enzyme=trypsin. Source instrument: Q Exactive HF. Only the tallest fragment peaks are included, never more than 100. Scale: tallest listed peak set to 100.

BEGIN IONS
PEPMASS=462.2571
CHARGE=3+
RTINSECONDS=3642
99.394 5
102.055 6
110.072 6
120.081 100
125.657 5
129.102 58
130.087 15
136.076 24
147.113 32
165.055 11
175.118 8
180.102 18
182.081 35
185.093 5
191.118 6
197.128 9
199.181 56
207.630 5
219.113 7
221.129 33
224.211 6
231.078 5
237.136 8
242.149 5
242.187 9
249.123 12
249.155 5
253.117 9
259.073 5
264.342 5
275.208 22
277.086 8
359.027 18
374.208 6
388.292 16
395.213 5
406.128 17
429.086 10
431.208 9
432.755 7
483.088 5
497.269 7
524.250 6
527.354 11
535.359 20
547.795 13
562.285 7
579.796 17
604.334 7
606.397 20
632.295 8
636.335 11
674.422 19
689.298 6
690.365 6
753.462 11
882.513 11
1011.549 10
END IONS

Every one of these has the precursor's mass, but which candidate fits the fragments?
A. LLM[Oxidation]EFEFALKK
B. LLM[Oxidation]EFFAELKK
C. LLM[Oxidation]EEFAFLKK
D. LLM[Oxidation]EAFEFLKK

The peptide is LLM[Oxidation]EEFAFLKK (C).

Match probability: 99%
Interpreted peaks: 102.055 (immonium E) | 120.081 (immonium F) | 129.102 (y1-H2O) | 130.087 (y1-NH3) | 147.113 (y1) | 191.118 (int. FA-CO) | 199.181 (a2) | 219.113 (int. FA) | 242.187 (int. LK) | 259.073 (int. M[Oxidation]E-H2O) | 275.208 (y2) | 277.086 (int. M[Oxidation]E) | 374.208 (b3) | 388.292 (y3) | 406.128 (int. M[Oxidation]EE) | 432.755 (y7-H2O²⁺) | 497.269 (y8-H2O²⁺) | 535.359 (y4) | 547.795 (y9-CH4SO²⁺) | 579.796 (y9²⁺) | 604.334 (y10-CH4SO²⁺) | 606.397 (y5) | 632.295 (b5) | 636.335 (y10²⁺) | 753.462 (y6) | 882.513 (y7) | 1011.549 (y8)